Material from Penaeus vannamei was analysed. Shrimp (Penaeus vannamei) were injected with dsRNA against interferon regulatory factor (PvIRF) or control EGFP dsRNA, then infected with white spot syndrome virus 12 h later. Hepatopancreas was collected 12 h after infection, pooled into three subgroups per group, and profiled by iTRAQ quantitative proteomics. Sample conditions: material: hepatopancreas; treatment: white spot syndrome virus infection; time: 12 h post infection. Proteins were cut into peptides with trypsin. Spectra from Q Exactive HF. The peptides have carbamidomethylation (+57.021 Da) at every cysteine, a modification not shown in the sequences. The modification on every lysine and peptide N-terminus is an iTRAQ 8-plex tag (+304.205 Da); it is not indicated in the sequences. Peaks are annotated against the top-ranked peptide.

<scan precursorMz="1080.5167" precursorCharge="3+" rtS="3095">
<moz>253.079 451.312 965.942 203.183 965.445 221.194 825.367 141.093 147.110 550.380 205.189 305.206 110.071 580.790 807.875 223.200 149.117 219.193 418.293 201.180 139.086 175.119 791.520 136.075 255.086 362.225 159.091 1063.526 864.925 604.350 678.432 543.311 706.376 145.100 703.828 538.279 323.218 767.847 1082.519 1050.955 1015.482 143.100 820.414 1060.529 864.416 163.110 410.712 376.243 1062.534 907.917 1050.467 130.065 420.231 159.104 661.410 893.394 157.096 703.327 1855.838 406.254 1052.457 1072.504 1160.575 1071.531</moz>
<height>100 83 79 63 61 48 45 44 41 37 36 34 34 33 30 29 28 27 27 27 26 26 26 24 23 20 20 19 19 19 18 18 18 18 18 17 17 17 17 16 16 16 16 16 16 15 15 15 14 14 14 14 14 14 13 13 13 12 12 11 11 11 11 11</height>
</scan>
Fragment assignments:
451.312  y(1)
550.380  y(2)
678.432  y(3)
791.520  y(4)
406.254  b(1)
543.311  b(2)
706.376  b(3)
820.414  b(5)
410.712  b(5) 2+
1160.575  b(8)
580.790  b(8) 2+
703.327  b(10) 2+
767.847  b(11) 2+
825.367  b(12) 2+
661.410  y(3)-NH3
110.071  imm. H
136.075  imm. Y
159.091  imm. W
703.828  b(10) 2+ M+1
Peptide call: THYGGPWGMNEDYATDYWLQVK
Match confidence: 90%
Theoretical neutral mass: 3238.5643 Da; Precursor mass error: -11.1 ppm; Explained intensity: 29%; Bond coverage: 12 of 21; Protein match: lysozyme (C7M84_005192, Q20AT0); Precursor neutral mass: 3238.528 Da; Stretches of unproven order: P6-G8, M9-N10, Y13-W18